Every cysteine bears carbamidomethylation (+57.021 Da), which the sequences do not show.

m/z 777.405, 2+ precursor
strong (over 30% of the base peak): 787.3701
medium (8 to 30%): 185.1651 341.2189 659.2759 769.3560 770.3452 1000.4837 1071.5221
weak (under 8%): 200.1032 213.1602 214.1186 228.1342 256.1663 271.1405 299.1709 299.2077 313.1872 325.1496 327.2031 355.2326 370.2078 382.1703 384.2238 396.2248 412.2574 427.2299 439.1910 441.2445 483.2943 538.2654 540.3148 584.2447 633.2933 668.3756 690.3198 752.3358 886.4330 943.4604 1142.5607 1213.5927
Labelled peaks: 185.1651 [a2] | 200.1032 [internal-QA] | 213.1602 [b2] | 214.1186 [internal-AAA] | 228.1342 [internal-VQ] | 271.1405 [internal-QAA] | 299.1709 [internal-VQA] | 341.2189 [b3] | 370.2078 [internal-VQAA] | 412.2574 [b4] | 483.2943 [b5] | 633.2933 [y7] | 668.3756 [b8] | 690.3198 [y8] | 769.3560 [y9-H2O] | 770.3452 [y9-NH3] | 787.3701 [y9] | 886.4330 [y10] | 943.4604 [y11] | 1000.4837 [y12] | 1071.5221 [y13] | 1142.5607 [y14] | 1213.5927 [y15]
Candidates:
  IVQAAAGGVPGGGSNNGK: 0.99
Modified residues: none | Elemental formula: C64H108N22O23 | Theoretical neutral mass: 1552.7958 Da | Matched intensity: 77% | Cleavages seen: 10 of 17 | From protein: PDZ and LIM domain protein 7 (PDLIM7, Q9NR12) | Protein positions: 261-278 | Species: Homo sapiens | Measured neutral mass: 1552.795 Da

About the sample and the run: This sample is of Homo sapiens origin. The spectra were recorded with HCD fragmentation.